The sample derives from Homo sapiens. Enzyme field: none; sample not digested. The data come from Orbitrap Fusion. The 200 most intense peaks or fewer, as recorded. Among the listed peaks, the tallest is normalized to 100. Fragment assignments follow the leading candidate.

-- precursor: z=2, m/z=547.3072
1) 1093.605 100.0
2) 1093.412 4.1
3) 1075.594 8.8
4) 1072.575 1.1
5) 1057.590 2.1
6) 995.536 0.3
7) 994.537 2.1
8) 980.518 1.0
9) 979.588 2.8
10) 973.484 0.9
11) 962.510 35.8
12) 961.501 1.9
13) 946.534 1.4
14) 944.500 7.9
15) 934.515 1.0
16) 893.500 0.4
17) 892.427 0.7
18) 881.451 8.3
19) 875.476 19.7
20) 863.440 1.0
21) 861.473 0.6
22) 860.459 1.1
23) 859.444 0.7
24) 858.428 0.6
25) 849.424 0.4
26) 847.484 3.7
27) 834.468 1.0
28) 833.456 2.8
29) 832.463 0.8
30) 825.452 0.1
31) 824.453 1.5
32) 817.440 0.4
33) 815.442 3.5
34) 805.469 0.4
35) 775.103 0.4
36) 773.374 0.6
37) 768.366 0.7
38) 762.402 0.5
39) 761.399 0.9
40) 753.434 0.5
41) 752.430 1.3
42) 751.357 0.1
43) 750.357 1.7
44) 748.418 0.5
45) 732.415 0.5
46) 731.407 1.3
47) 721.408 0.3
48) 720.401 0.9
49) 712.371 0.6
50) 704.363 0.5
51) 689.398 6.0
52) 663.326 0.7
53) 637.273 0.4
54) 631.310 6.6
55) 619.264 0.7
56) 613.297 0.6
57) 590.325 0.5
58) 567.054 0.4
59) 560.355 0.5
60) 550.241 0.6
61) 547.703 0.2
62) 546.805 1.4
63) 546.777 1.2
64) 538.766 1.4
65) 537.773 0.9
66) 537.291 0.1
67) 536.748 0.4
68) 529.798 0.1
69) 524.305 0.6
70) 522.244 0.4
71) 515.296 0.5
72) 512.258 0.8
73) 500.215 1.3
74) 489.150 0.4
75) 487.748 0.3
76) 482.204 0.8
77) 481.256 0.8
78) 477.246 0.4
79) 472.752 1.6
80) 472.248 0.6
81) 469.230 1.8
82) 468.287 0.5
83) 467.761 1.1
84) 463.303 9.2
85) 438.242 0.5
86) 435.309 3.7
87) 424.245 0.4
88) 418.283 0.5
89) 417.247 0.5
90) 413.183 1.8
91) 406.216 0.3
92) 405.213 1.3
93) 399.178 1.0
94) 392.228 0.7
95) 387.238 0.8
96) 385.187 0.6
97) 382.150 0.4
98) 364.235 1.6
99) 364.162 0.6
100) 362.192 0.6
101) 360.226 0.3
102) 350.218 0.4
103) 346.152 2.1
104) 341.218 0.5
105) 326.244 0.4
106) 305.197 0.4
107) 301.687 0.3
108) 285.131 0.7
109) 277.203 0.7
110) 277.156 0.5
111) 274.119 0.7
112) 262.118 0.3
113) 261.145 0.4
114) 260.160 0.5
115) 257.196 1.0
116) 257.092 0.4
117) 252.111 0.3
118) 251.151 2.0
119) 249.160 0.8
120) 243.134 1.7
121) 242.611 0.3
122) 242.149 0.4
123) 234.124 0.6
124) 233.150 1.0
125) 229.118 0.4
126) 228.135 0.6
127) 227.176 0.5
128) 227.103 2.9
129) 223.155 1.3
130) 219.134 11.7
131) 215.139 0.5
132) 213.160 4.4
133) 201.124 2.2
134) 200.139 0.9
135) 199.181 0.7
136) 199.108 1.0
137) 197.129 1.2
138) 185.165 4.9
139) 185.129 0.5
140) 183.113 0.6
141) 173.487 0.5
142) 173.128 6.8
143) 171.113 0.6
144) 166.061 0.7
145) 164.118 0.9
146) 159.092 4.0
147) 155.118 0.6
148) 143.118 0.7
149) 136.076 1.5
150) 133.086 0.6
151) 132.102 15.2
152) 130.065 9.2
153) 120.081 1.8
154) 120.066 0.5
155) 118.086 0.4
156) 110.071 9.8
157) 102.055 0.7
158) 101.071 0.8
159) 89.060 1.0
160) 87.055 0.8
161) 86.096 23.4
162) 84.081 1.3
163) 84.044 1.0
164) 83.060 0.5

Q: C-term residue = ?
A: L/I, that is, leucine or isoleucine.

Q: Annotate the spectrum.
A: 132.10 -> y1 +L, 219.13 -> y2 +S, 405.21 -> y3 +W, 631.31 -> y5 +PE, 768.37 -> y6 +H, 881.45 -> y7 +L, 994.54 -> y8 +L, 213.16 -> b2 +VL, 326.24 -> b3 +L, 463.30 -> b4 +H, 560.36 -> b5 +P, 689.40 -> b6 +E, 875.48 -> b7 +W, 438.24 -> b7 2+, 962.51 -> b8 +S, 201.12 -> y2-H2O, 613.30 -> y5-H2O, 750.36 -> y6-H2O, 863.44 -> y7-H2O, 944.50 -> b8-H2O, 472.75 -> b8-H2O 2+, 185.17 -> a2, 435.31 -> a4, 847.48 -> a7, 934.52 -> a8, 1093.61 -> precursor, 199.11 -> int PE-CO, 199.18 -> int LL-CO, 223.16 -> int LH-CO, 227.10 -> int PE, 227.18 -> int LL, 251.15 -> int LH, 274.12 -> int WS, 346.15 -> int HPE-H2O, 364.16 -> int HPE, 364.24 -> int LLH, 413.18 -> int PEW, 477.25 -> int LHPE, 500.22 -> int PEWS, 550.24 -> int HPEW, 84.04 -> imm. E-H2O, 86.10 -> imm. L/I, 102.06 -> imm. E, 110.07 -> imm. H, 159.09 -> imm. W, 406.22 -> y3 isotope, 751.36 -> y6-H2O isotope, 995.54 -> y8 isotope

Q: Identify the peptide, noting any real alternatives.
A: VLLHPEWSL (99%)